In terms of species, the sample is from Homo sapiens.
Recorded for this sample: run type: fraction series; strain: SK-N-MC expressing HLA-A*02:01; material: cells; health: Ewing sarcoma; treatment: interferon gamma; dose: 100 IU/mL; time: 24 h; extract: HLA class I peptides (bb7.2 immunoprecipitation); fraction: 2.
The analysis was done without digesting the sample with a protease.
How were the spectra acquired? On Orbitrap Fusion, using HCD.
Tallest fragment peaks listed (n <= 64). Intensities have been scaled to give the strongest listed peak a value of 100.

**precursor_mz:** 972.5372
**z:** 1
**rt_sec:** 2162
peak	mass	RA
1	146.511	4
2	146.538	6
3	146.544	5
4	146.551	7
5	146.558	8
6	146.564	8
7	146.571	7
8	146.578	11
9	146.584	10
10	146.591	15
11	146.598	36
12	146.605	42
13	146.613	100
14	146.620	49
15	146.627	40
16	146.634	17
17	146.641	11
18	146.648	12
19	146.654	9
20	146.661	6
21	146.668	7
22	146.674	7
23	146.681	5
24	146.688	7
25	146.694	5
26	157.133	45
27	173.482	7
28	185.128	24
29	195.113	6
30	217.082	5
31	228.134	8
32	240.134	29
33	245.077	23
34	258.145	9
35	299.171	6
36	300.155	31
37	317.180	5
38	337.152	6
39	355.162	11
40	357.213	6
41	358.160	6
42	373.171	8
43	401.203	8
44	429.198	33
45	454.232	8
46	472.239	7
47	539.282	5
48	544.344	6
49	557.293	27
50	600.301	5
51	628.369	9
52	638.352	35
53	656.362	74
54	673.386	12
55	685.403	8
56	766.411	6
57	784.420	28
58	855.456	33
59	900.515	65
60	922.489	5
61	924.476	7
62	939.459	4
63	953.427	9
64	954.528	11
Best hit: AIDEKVQAV (0.99)
Molecular formula: C42H73N11O15 | Intensity explained: 40% | Protein match: Tetratricopeptide repeat protein 28 (TTC28, Q96AY4) | Species: Homo sapiens | Neutral mass: 971.530 Da | Stretches of unproven order: A1-I2
Matched peaks: 317.180 y3, 544.344 y5, 673.386 y6, 185.128 b2, 300.155 b3, 429.198 b4, 557.293 b5, 656.362 b6, 784.420 b7, 855.456 b8, 299.171 y3-H2O, 539.282 b5-H2O, 638.352 b6-H2O, 766.411 b7-H2O, 157.133 a2, 401.203 a4, 628.369 a6, 954.528 prec-H2O, 355.162 internal DEK-H2O, 357.213 internal EKV, 358.160 internal IDE, 373.171 internal DEK, 472.239 internal DEKV